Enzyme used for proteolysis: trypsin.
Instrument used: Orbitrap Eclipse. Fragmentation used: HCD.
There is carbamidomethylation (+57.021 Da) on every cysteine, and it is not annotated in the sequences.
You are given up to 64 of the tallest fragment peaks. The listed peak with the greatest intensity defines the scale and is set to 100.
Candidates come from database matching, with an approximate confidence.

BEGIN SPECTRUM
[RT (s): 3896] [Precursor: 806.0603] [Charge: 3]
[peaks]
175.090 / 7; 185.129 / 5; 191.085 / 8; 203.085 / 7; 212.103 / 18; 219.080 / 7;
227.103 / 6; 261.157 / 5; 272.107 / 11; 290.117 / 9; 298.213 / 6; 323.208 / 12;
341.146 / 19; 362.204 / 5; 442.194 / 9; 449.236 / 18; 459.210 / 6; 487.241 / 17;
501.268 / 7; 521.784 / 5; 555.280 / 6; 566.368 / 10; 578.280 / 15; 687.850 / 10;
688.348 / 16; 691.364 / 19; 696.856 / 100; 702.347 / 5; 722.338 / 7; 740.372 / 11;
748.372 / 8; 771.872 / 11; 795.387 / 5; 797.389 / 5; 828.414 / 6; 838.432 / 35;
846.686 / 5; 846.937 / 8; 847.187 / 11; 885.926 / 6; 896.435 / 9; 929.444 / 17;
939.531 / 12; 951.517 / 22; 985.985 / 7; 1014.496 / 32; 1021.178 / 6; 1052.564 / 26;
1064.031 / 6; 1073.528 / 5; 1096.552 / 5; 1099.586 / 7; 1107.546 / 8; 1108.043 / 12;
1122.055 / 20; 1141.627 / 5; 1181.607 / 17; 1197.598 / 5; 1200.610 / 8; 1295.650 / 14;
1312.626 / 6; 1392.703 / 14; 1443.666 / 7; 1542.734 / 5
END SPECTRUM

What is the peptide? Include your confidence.
MASVGLSDIVMDTTVTHTTSHGR (0.99)

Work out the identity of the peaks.
795.387 is y7+ | 896.435 is y8+ | 1096.552 is y10+ | 1197.598 is y11+ | 1312.626 is y12+ | 1443.666 is y13+ | 722.338 is y13++ | 1542.734 is y14+ | 771.872 is y14++ | 828.414 is y15++ | 885.926 is y16++ | 929.444 is y17++ | 985.985 is y18++ | 1014.496 is y19++ | 1064.031 is y20++ | 1107.546 is y21++ | 203.085 is b2+ | 290.117 is b3+ | 272.107 is b3-H2O+ | 175.090 is a2+ | 1108.043 is y21++ isotope
Likely interfering peptide: MSPNETLFLESTNK, charge 2, m/z 805.89; its peaks: 219.080 is b2+ | 261.157 is y2+ | 362.204 is y3+ | 449.236 is y4+ | 578.280 is y5+ | 691.364 is y6+ | 838.432 is y7+ | 951.517 is y8+ | 1052.564 is y9+ | 1181.607 is y10+ | 1295.650 is y11+ | 1392.703 is y12+